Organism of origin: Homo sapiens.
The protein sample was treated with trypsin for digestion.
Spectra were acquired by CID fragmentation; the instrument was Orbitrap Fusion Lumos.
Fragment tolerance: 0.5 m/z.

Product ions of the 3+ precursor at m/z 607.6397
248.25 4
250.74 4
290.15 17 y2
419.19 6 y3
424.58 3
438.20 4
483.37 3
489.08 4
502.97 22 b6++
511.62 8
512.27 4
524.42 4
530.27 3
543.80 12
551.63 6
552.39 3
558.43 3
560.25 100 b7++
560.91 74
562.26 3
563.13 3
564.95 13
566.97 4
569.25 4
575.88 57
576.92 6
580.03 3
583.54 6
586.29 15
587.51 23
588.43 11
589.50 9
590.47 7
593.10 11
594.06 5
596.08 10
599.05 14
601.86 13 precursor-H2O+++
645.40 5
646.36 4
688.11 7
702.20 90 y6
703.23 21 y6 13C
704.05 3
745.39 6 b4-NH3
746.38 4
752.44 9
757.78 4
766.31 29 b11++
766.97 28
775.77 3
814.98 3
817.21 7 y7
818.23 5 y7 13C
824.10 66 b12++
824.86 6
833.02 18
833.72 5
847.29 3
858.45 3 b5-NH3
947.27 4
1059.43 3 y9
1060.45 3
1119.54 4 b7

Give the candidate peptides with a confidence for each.
* [+229.1629]-NRYVLEDGPEEDR 99%

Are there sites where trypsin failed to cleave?
It contains 1, located after R2.

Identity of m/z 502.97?
At m/z 502.97: b6++, corresponding to the first 6 residues (NRYVLE), charge 2+.

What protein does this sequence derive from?
Tubulin-specific chaperone E (TBCE, Q15813), residues 87 to 99.